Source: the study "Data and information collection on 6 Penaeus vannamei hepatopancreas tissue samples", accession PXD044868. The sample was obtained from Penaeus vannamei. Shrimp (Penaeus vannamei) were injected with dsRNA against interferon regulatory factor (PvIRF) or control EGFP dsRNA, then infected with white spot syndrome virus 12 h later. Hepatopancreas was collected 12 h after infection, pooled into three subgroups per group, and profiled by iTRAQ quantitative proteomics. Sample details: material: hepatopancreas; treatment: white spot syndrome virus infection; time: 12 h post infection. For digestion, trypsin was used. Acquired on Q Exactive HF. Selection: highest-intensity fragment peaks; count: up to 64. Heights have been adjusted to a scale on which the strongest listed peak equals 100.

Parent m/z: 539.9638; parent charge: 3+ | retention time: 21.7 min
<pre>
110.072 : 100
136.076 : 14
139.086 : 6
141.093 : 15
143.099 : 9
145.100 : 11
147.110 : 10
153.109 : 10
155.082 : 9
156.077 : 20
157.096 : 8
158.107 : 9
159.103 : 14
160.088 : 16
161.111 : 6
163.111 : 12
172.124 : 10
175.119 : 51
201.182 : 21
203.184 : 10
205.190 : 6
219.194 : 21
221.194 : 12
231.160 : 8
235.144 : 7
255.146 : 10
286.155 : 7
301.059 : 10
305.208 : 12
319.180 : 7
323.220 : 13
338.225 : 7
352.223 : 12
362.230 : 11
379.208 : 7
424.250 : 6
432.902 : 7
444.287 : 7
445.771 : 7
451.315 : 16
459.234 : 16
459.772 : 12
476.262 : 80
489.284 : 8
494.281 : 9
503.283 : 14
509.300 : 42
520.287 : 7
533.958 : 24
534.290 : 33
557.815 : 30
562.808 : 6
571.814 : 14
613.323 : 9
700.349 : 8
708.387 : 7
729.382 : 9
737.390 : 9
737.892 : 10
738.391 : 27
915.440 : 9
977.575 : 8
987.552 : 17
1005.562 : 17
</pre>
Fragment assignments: 175.119 = y1 | 379.208 = y3 | 476.262 = y4 | 613.323 = y5 | 700.349 = y6 | 915.440 = y9 | 231.160 = b1^2 | 352.223 = b3^2 | 424.250 = b5^2 | 459.772 = b6^2 | 1005.562 = b7 | 503.283 = b7^2 | 571.814 = b8^2 | 459.234 = y4-17 | 987.552 = b7-18 | 494.281 = b7-18^2 | 562.808 = b8-18^2 | 533.958 = precursor-18^3 | 534.290 = precursor-17^3 | 155.082 = PG internal | 110.072 = Imm-H
Plausible peptides: {"[+304.2054]-RLESGASHPGFR": 0.99}
Mods: an iTRAQ 8-plex tag on the N-terminus
Molecular formula: C63[13C]7H112N23[15N]O20
Precursor error: +0.4 ppm
Share of listed intensity explained: 47%
Protein's organism: Penaeus vannamei
Measured neutral mass: 1616.870 Da
Stretches of unproven order: L2-E3, S4-G5, G10-F11